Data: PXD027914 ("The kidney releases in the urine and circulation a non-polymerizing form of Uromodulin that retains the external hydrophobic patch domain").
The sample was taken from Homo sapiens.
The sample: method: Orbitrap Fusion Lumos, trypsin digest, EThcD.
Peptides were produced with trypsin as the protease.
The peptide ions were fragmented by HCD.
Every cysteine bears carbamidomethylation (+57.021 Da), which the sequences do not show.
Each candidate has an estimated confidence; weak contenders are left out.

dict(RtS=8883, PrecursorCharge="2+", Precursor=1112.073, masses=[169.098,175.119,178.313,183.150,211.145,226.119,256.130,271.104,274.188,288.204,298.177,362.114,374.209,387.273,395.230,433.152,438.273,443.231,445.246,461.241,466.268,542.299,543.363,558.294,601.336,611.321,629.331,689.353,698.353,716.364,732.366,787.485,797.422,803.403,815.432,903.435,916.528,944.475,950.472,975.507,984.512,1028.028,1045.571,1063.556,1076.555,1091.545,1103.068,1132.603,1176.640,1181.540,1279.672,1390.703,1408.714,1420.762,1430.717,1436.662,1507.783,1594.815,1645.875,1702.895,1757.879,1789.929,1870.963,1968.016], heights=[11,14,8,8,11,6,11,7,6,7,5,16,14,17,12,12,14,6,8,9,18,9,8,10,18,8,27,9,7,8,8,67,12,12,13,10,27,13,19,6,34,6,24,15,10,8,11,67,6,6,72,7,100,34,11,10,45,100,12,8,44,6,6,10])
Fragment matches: 175.119 y1 +R, 274.188 y2 +V, 387.273 y3 +I, 543.363 y5 +GV, 787.485 y7 +PF, 916.528 y8 +E, 1045.571 y9 +E, 1132.603 y10 +S, 1279.672 y11 +F, 1408.714 y12 +E, 1507.783 y13 +V, 1594.815 y14 +S, 1757.879 y15 +Y, 1870.963 y16 +L, 1968.016 y17 +P, 984.512 y17^2+, 1028.028 y18^2+ +S, 1076.555 y19^2+ +P, 169.098 b2 +AP, 256.130 b3 +S, 466.268 b5 +PL, 629.331 b6 +Y, 716.364 b7 +S, 815.432 b8 +V, 944.475 b9 +E, 1091.545 b10 +F, 1436.662 b13 +SEE, 558.294 y10-NH3^2+, 1390.703 y12-H2O, 975.507 y17-H2O^2+, 611.321 b6-H2O, 698.353 b7-H2O, 797.422 b8-H2O, 438.273 a5, 601.336 a6, 1063.556 a10, 1103.068 precursor-H2O^2+, 183.150 PL-CO internal, 211.145 PL internal, 298.177 SPL internal, 374.209 PLY internal, 395.230 PSPL internal, 461.241 SPLY internal, 689.353 PLYSVE internal
Possible sequences:
#1 APSPLYSVEFSEEPFGVIVR [high, 99%]
Modified residues: none
Calculated monoisotopic mass: 2222.1259 Da
Matched intensity: 82%
Backbone bonds with an ion: 17 of 19
Protein: Lysosomal alpha-glucosidase (GAA, P10253)
Observed mass: 2222.131 Da